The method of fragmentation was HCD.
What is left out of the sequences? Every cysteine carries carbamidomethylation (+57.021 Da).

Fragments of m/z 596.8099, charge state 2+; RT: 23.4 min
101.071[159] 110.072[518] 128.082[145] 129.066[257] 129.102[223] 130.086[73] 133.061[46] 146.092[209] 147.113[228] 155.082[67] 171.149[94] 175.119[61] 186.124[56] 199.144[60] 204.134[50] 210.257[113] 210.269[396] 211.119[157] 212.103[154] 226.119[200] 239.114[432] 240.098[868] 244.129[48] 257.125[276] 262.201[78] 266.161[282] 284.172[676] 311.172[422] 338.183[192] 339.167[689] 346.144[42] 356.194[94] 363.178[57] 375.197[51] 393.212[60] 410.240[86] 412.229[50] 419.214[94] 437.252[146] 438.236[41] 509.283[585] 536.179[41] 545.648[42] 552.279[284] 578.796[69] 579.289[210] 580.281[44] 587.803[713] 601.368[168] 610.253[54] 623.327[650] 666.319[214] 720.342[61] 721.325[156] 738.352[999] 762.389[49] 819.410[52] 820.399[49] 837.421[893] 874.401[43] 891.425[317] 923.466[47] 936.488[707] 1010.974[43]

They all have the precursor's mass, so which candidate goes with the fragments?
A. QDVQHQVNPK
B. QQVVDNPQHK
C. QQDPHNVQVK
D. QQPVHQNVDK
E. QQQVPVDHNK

B, that is, QQVVDNPQHK. Matched b and y ions per candidate: 1 for A, 11 for B, 3 for C, 3 for D and 3 for E.

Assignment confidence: confident
Peak labels: 147.113 = y1+; 284.172 = y2+; 412.229 = y3+; 509.283 = y4+; 623.327 = y5+; 738.352 = y6+; 837.421 = y7+; 419.214 = y7++; 936.488 = y8+; 257.125 = b2+; 356.194 = b3+; 129.102 = y1-H2O+; 130.086 = y1-NH3+; 266.161 = y2-H2O+; 720.342 = y6-H2O+; 721.325 = y6-NH3+; 819.410 = y7-H2O+; 820.399 = y7-NH3+; 239.114 = b2-H2O+; 240.098 = b2-NH3+; 338.183 = b3-H2O+; 339.167 = b3-NH3+; 437.252 = b4-H2O+; 438.236 = b4-NH3+; 552.279 = b5-H2O+; 666.319 = b6-H2O+; 891.425 = b8-H2O+; 101.071 = a1+; 587.803 = precursor-H2O++; 171.149 = internal VV-CO; 199.144 = internal VV; 212.103 = internal NP; 226.119 = internal PQ; 363.178 = internal PQH; 110.072 = immonium H